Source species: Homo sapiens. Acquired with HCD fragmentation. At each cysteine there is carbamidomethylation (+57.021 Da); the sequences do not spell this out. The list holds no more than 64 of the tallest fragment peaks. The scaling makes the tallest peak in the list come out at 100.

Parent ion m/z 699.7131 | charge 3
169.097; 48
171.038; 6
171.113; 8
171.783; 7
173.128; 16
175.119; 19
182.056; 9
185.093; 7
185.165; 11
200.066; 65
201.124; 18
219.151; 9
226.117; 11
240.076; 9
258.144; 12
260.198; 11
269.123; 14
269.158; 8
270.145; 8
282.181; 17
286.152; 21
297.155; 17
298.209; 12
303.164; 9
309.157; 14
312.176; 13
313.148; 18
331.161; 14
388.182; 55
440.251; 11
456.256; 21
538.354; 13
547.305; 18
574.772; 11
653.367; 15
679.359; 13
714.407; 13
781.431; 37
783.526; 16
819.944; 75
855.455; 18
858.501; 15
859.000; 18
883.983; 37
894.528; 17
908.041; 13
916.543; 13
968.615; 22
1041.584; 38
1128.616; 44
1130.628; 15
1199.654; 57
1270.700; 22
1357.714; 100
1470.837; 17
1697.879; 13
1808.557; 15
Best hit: [+43.0058]-SSLGAPAISAASFLQDLIHR 0.90
Modifications: carbamylation on the N-terminus
Error: +7.6 ppm
Share of listed intensity explained: 70%
Protein match: Metal cation symporter ZIP14 (SLC39A14, Q15043)
Order not shown by the fragments: S1-L3, P6-I8
Peak annotations:
y1 175.119
y2 312.176
y4 538.354
y5 653.367
y6 781.431
y7 894.528
y8 1041.584
y9 1128.616
y10 1199.654
y11 1270.700
y12 1357.714
y12^2+ 679.359
y15^2+ 819.944
y16^2+ 855.455
y17^2+ 883.983
b3 331.161
b4 388.182
b2-H2O 200.066
b3-H2O 313.148
a3 303.164
int AP 169.097
int LG 171.113
int SL-CO 173.128
int SL 201.124
int GAP 226.117
int SLG 258.144
int PAI 282.181
int GAPA 297.155
int PAISA 440.251